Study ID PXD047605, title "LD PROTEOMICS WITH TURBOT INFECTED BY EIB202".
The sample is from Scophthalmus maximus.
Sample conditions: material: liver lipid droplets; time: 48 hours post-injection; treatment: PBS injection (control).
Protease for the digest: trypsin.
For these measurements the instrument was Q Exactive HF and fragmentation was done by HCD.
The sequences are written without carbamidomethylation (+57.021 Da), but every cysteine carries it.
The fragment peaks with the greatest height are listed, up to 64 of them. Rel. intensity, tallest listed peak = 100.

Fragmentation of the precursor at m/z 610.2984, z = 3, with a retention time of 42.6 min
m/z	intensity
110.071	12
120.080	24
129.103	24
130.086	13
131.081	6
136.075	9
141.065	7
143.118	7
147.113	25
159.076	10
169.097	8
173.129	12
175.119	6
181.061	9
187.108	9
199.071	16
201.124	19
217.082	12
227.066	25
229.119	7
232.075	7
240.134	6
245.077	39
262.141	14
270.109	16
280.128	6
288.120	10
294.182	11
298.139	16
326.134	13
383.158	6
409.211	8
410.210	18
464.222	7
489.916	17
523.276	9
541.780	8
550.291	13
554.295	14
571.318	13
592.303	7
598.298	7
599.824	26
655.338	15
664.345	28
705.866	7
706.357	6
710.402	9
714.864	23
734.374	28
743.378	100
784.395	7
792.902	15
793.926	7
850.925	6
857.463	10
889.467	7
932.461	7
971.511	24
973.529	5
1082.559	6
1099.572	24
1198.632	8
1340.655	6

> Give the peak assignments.
147.11 y_1 +K | 294.18 y_2 +F | 554.30 y_4 +PY | 710.40 y_5 +R | 857.46 y_6 +F | 971.51 y_7 +N | 1099.57 y_8 +Q | 550.29 y_8^2 | 1198.63 y_9 +V | 599.82 y_9^2 | 664.35 y_10^2 +E | 714.86 y_11^2 +T | 743.38 y_12^2 +G | 792.90 y_13^2 +V | 245.08 b_2 +ED | 129.10 y_1-18 | 130.09 y_1-17 | 1082.56 y_8-17 | 541.78 y_8-17^2 | 655.34 y_10-18^2 | 705.87 y_11-18^2 | 706.36 y_11-17^2 | 734.37 y_12-18^2 | 784.40 y_13-17^2 | 227.07 b_2-18 | 326.13 b_3-18 | 383.16 b_4-18 | 217.08 a_2 | 131.08 GT-28 internal | 141.07 GT-18 internal | 159.08 GT internal | 201.12 EV-28 internal | 229.12 EV internal | 270.11 GTE-18 internal | 288.12 GTE internal | 120.08 imm F | 136.08 imm Y

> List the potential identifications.
EDVGTEVQNFRPYFK
Conf.: 0.99
Other contenders: none found